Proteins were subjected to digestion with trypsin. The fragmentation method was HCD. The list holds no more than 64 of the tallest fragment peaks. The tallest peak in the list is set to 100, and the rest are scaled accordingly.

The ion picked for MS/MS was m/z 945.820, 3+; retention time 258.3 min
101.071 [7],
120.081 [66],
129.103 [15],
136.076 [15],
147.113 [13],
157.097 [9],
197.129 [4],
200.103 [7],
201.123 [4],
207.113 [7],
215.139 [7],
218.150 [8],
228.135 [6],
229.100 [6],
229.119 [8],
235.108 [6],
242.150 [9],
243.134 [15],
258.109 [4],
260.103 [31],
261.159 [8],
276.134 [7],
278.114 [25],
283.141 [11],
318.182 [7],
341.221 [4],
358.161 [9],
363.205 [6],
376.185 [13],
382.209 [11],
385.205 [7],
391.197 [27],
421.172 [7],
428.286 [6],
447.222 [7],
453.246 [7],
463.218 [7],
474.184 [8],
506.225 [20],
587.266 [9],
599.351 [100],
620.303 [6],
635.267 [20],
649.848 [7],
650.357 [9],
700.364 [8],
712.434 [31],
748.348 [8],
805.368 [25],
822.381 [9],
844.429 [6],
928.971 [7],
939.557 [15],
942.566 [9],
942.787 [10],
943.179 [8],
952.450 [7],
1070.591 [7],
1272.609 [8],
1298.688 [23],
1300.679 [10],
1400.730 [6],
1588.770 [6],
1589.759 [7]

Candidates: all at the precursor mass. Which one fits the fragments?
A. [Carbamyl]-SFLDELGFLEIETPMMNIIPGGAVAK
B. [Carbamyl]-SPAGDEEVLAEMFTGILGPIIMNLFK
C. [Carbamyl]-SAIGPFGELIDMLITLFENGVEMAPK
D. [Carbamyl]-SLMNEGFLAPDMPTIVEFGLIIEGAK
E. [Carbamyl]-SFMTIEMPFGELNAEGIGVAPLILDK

Option A. Ion types: b and y; matched: 16 for A, 2 for B, 1 for C, 2 for D and 2 for E.

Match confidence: 0.99
Peak identities: 120.081: imm. F, 129.103: y1-H2O, 147.113: y1, 201.123: y2-NH3, 215.139: int. EL-CO, 218.150: y2, 228.135: int. NI, 229.100: int. PM, 229.119: int. LD, 242.150: int. AVA, 243.134: int. EL, 260.103: b2-H2O, 261.159: int. FL, 278.114: b2, 283.141: int. PGGA, 318.182: int. LGF, 358.161: int. LDE, 363.205: a3, 376.185: int. FLD, 382.209: int. PGGAV, 391.197: b3, 447.222: int. ELGF, 453.246: int. PGGAVA, 474.184: int. PMMN, 506.225: b4, 587.266: int. PMMNI, 599.351: y7, 635.267: b5, 649.848: y13++, 700.364: y14++, 712.434: y8, 748.348: b6, 805.368: b7, 939.557: y10, 952.450: b8, 1070.591: y11, 1298.688: y13